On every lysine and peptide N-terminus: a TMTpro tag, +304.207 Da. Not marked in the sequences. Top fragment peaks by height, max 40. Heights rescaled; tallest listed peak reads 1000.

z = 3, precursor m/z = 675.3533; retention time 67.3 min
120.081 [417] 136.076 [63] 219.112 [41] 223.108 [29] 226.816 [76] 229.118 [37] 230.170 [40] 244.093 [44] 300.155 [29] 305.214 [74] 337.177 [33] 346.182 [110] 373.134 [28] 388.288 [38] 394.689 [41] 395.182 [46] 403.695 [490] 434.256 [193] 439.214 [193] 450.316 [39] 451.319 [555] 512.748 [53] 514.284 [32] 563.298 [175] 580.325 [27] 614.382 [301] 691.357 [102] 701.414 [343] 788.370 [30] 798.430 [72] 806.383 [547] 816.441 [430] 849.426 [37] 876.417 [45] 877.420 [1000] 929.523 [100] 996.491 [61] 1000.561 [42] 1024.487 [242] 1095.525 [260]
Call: EEQDAFAIDSYK [99%]
Modified residues: only the fixed ones
Molecular formula: C78[13C]14H140N16[15N]4O30
Calculated monoisotopic mass: 2023.0395 Da
Mass error: -0.7 ppm
Matched intensity: 80%
Cleavages seen: 11 of 11
Taxon: Bdellovibrio bacteriovorus
Measured neutral mass: 2023.038 Da
Order not shown by the fragments: none
Peak assignments:
m/z 120.081: F immonium
m/z 136.076: Y immonium
m/z 219.112: internal-AF
m/z 229.118: internal-ID
m/z 244.093: internal-QD
m/z 300.155: internal-AID
m/z 305.214: whole tag
m/z 373.134: internal-EQD
m/z 434.256: b(1)
m/z 451.319: y(1)
m/z 563.298: b(2)
m/z 614.382: y(2)
m/z 691.357: b(3)
m/z 701.414: y(3)
m/z 788.370: b(4)-H2O
m/z 798.430: y(4)-H2O
m/z 806.383: b(4)
m/z 816.441: y(4)
m/z 849.426: a(5)
m/z 877.420: b(5)
m/z 929.523: y(5)
m/z 996.491: a(6)
m/z 1000.561: y(6)
m/z 1024.487: b(6)
m/z 1095.525: b(7)

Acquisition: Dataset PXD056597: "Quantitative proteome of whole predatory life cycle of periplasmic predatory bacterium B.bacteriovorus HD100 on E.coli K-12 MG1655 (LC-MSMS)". Sample: Bdellovibrio bacteriovorus HD100. Sample conditions: strain: HD100 and K-12 MG1655; material: cell pellet; genotype: wild type; medium: Ca/HEPES buffer. Peptides were produced with trypsin as the protease. Analysis was carried out on Orbitrap Fusion Lumos.